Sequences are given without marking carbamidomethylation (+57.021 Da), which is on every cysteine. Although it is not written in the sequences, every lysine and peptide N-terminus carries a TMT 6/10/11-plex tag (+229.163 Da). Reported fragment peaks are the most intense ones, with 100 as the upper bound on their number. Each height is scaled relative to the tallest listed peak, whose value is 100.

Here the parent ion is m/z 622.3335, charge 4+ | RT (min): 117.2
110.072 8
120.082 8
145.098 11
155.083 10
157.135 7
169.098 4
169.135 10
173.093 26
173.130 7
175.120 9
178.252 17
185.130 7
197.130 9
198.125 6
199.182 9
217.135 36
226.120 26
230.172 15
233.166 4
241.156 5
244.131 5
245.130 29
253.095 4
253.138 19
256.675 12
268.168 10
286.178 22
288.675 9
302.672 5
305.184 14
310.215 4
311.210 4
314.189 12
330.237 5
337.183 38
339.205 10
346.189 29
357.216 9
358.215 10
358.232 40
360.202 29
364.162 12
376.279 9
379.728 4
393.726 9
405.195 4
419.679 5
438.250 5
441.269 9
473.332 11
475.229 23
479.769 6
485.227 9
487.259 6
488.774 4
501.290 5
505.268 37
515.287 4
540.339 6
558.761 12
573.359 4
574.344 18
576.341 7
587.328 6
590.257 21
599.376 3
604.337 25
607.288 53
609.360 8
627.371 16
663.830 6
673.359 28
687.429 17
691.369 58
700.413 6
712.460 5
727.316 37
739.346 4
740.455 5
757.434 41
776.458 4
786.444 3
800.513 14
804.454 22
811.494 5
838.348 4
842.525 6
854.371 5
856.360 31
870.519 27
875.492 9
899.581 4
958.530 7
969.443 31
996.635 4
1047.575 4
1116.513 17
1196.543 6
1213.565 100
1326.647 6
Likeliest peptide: QM(ox)VSIATALIPFLEHDDANR [almost certain, 99%]
Modifications: oxidation on M2; Calculated mass: 2485.2838 Da; Error: +8.5 ppm; Cleavages seen: 17 of 19; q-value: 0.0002; Source protein: DNA-directed RNA polymerase subunit beta (rpoB, B8G1V8); Taxon: Desulfitobacterium hafniense; Order taken from the database: T7-A8, A18-N19
Labelled peaks: imm H at 110.072, imm F at 120.082, int. AT-28 at 145.098, int. AT-18 at 155.083, int. IA-28 at 157.135, int. AT at 173.093, y1 at 175.120, int. IA at 185.130, int. PF-28 at 217.135, int. ATA-18 at 226.120, tag ion at 230.172, int. ATA at 244.131, int. PF at 245.130, int. HD at 253.095, int. IAT-18 at 268.168, int. IAT at 286.178, a1 at 330.237, int. IATA at 357.216, int. IPF at 358.215, b1 at 358.232, y3 at 360.202, y6^2 at 364.162, y10^3 at 405.195, y7-18^2 at 419.679, b2-64 at 441.269, y4 at 475.229, y8^2 at 485.227, b2-18 at 487.259, b2 at 505.268, b3-64 at 540.339, y9^2 at 558.761, a3 at 576.341, y5 at 590.257, b3 at 604.337, y10^2 at 607.288, b4-64 at 627.371, y11^2 at 663.830, b4-18 at 673.359, b4 at 691.369, y6 at 727.316, int. PFLEHD at 739.346, b5-64 at 740.455, a5 at 776.458, b5-18 at 786.444, b5 at 804.454, b6-64 at 811.494, y7-18 at 838.348, y7 at 856.360, b6 at 875.492, b7-18 at 958.530, y8 at 969.443, b8 at 1047.575, y9 at 1116.513, y10-17 at 1196.543, y10 at 1213.565, y11 at 1326.647

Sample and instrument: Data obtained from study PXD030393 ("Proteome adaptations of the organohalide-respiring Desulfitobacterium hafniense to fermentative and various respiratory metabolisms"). Sample organism: Desulfitobacterium hafniense DCB-2. Sample conditions: strain: DCB-2; material: cells; extract: OFF-Gel peptide fraction; fraction: 02. Enzymatic digestion was performed using trypsin. Run on Orbitrap Fusion Lumos, fragmented with HCD.